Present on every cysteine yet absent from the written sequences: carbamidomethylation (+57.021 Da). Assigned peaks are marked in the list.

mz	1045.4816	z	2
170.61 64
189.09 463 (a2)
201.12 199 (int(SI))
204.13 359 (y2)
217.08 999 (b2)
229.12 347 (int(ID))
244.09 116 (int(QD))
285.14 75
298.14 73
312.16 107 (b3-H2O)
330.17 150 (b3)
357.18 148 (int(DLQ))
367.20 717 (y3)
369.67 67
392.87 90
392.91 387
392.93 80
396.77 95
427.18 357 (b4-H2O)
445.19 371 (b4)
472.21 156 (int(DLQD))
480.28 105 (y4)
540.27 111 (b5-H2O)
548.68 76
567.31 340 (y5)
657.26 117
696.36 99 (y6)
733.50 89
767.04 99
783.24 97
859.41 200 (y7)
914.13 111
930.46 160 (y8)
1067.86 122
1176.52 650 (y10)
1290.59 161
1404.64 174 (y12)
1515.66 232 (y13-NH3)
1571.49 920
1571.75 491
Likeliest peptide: SEIDLQDIMDAYESIYGK
Confidence: 99%
Other contenders: n/a
PTMs: none
Precursor error: -3.6 ppm
Backbone bonds with an ion: 12 of 17
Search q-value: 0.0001

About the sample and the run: Sample from Schistosoma mansoni. Adult worms perfused from mice at 45 days, fixed in RNAlater, microdissected; sonicated, RapiGest denaturation, reduction/alkylation, trypsin digestion; nano-LC-MS/MS DDA on Q Exactive HF, Orbitrap Fusion (CID/HCD) or Q Exactive (geLC). The sample: material: esophageal fragment; time: adult, 45 days after mouse infection. Digested with trypsin.